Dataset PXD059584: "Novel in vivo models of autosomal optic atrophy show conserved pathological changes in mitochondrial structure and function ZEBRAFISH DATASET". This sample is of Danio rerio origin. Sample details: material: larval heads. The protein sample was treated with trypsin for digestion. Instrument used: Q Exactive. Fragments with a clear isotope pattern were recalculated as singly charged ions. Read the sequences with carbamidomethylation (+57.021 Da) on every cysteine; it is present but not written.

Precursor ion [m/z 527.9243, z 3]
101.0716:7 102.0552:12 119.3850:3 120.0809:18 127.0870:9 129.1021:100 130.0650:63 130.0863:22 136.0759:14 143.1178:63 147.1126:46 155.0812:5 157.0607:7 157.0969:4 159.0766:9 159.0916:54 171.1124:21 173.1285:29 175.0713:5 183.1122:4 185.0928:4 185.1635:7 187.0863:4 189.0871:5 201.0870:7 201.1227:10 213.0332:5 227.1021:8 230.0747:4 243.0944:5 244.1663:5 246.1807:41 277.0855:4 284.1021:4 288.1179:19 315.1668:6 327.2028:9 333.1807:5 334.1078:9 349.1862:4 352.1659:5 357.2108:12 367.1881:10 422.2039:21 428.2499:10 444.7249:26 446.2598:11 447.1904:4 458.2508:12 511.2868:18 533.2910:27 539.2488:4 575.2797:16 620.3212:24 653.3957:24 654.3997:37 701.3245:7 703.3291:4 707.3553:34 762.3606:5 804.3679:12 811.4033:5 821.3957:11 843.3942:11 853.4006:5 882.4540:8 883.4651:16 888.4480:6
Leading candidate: KLGEM[+15.9949]WNSSSAEVK
Probability correct: 99%
Modified residues: oxidation on M5; Chemical formula: C67H108N18O24S; Calculated mass: 1580.7505 Da; Mass error: +0.4 ppm; Matched intensity: 46%; Bonds covered: 9 of 13; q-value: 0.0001; From protein: High mobility group box 1b (hmgb1b, X1WFI9); Protein positions: 127-140; Measured neutral mass: 1580.751 Da
Fragment ions:
102.0552	imm(E)
129.1021	y1-H2O
130.0863	y1-NH3
147.1126	y1
159.0916	imm(W)
246.1807	y2
288.1179	SAE internal
334.1078	GEM[+15.9949] internal
357.2108	y3-H2O
428.2499	b4
446.2598	y4
447.1904	LGEM[+15.9949] internal
511.2868	b5-CH4SO
533.2910	y5
575.2797	b5
620.3212	y6
707.3553	y7
804.3679	y8-NH3
811.4033	b7-CH4SO
821.3957	y8